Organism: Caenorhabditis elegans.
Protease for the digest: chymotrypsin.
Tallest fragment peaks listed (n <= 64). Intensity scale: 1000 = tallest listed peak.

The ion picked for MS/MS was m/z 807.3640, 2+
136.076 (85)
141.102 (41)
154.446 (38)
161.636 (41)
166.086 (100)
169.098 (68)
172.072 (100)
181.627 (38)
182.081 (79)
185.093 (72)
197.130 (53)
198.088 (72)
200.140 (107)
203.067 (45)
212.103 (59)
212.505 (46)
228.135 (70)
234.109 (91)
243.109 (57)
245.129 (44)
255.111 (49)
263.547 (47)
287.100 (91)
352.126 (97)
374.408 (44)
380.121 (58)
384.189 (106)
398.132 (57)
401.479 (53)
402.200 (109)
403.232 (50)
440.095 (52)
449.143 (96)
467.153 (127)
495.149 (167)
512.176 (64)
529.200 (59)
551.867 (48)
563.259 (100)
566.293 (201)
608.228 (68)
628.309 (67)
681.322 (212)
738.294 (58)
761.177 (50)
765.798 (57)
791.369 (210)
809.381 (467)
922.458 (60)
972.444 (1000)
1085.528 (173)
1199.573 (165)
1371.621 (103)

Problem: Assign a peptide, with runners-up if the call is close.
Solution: GANGDNIYQDRLDY, confident

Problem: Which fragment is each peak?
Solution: 136.076: Y immonium, 172.072: internal NG, 182.081: y1, 200.140: internal NI-CO, 228.135: internal NI, 243.109: b3, 287.100: internal NGD, 398.132: b5-NH3, 512.176: b6-NH3, 529.200: b6, 563.259: internal YQDR, 566.293: y4, 681.322: y5, 791.369: y6-H2O, 809.381: y6, 972.444: y7, 1085.528: y8, 1199.573: y9, 1371.621: y11